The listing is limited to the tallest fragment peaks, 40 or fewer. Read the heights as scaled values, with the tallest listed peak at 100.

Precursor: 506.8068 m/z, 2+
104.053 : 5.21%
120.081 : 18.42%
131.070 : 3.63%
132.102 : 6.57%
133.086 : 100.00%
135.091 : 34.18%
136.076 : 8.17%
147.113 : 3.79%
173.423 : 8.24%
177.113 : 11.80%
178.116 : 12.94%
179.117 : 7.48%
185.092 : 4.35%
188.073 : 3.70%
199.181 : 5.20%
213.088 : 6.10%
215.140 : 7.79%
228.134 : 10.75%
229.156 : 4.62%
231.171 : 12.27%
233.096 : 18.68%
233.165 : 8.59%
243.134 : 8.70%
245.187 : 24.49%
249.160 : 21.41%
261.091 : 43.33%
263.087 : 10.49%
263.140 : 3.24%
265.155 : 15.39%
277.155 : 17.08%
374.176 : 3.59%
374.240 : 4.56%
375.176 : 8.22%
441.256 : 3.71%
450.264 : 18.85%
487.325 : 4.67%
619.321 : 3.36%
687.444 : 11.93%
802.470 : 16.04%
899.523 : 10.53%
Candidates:
1. IPDSLLNIK - 0.70
2. LPDSLINLK - 0.20
I/L variants: identical fragment masses.
Precursor neutral mass: 1011.599 Da
Peak labels for the leading candidate: 147.113: y1; 374.240: y3; 487.325: y4; 687.444: y6; 802.470: y7; 899.523: y8; 450.264: y8^2; 441.256: y8-H2O^2

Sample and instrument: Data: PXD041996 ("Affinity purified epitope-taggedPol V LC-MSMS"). Sample origin: Arabidopsis thaliana. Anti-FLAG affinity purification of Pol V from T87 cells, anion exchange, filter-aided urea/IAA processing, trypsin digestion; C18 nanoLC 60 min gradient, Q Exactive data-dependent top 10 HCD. Conditions of this sample: strain: T87 cell line; material: cultured cells; genotype: stably expressing 3xFLAG-10xHis-NRPE1 and GFP; extract: anti-FLAG affinity purified Pol V complex; medium: JPL3 medium. The sample was digested using trypsin. Instrument: Q Exactive (fragmentation by HCD).